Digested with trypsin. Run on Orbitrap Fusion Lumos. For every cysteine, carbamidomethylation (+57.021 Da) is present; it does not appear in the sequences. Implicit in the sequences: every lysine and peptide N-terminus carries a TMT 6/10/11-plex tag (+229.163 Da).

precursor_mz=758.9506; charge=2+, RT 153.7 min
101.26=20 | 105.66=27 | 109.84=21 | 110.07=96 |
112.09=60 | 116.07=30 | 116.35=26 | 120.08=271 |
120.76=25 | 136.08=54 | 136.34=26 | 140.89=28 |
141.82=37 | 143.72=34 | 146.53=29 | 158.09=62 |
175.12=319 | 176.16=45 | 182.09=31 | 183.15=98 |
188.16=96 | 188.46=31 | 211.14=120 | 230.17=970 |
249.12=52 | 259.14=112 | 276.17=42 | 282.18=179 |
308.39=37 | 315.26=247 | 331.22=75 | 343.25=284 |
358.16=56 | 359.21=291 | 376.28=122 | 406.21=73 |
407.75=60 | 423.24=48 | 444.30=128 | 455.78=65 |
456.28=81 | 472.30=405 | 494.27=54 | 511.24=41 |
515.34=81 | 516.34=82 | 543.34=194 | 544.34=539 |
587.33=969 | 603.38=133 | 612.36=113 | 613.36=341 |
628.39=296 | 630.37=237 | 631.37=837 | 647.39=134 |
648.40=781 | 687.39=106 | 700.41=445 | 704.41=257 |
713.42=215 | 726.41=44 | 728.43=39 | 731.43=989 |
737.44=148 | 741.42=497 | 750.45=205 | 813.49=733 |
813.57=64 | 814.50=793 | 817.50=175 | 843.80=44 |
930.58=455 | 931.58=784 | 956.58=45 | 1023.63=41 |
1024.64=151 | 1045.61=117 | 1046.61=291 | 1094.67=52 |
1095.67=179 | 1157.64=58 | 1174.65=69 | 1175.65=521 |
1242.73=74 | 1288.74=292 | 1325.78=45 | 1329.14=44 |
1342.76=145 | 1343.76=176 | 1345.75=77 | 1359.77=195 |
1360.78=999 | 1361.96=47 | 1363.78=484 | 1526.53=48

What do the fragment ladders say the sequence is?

Precursor m/z 758.9506, charge 2+, neutral mass 1515.887 Da.

The y series goes from the C-terminus, and its starting value is water plus a proton (19.018):
y1 175.12: +156.10 = R
y2 276.17: +101.05 = T
y3 423.24: +147.07 = F
y4 494.27: +71.03 = A
y6 704.41: +210.14 = tentatively L/I + P, order unknown
y7 817.50: +113.09 = L/I
y8 930.58: +113.08 = L/I
y9 1045.61: +115.03 = D
y10 1174.65: +129.04 = E
From the end of the y ladder to the whole peptide (MH+): 342.24 = L/I with the terminal +229.16

b series, N-terminal residue first, counted from a proton (1.007):
b1 343.25: +342.24 = L/I with the terminal +229.16
b2 472.30: +129.05 = E
b3 587.33: +115.03 = D
b4 700.41: +113.08 = L/I
b5 813.49: +113.08 = L/I
b7 1023.63: +210.14 = tentatively L/I + P, order unknown
b8 1094.67: +71.04 = A
The gap from the last b ion to the whole peptide (MH+, less water) is 404.21, which corresponds to residues left unassigned

So far the sequence reads LEDLL<gap 210.14>AFTR, with masses in place of the unread parts. Leu and Ile weigh the same, so both are written L.

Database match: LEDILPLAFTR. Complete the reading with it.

The gap of 210.14 is PL, calculated 210.137.
Total: 1515.886 Da calculated, 1515.887 Da from the precursor.

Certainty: 99%
Ion assignments: y1+ = 175.12, y2+ = 276.17, y3+ = 423.24, y4+ = 494.27, y6+ = 704.41, y7+ = 817.50, y8+ = 930.58, y9+ = 1045.61, y10+ = 1174.65, b1+ = 343.25, b2+ = 472.30, b3+ = 587.33, b4+ = 700.41, b5+ = 813.49, b7+ = 1023.63, b8+ = 1094.67, y1-NH3+ = 158.09, y2-NH3+ = 259.14, y3-NH3+ = 406.21, y6-NH3+ = 687.39, a1+ = 315.26, a2+ = 444.30, internal PLA = 282.18, internal EDI = 358.16, Imm-R-NH3 = 112.09, Imm-F = 120.08, tag ion = 230.17